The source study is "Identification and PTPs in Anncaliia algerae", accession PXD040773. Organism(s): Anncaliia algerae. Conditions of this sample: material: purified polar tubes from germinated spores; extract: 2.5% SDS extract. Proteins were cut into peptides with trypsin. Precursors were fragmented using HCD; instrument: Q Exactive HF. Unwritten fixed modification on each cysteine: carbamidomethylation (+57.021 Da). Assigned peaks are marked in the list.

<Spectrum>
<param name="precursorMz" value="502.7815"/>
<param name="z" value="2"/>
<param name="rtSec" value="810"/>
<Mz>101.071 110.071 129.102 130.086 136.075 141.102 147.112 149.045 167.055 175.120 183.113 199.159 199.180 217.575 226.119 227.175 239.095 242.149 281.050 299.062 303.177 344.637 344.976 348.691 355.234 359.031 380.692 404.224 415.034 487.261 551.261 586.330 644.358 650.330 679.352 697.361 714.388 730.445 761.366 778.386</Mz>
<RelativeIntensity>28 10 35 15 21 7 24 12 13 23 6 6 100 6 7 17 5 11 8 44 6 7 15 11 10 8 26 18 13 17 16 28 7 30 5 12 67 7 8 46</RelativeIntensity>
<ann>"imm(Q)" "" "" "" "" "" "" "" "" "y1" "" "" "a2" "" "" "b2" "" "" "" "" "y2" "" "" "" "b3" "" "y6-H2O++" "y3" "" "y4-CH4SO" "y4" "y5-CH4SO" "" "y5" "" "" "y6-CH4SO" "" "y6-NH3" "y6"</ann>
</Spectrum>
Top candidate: LIQVM(+15.99)TQR, 99%
PTMs: oxidation on M5
Chemical formula: C42H77N13O13S
Theoretical neutral mass: 1003.5485 Da
Explained intensity: 58%
Backbone bonds with an ion: 6 of 7
Protein match: T-complex protein 1, zeta subunit (H312_01497, A0A059F1E3)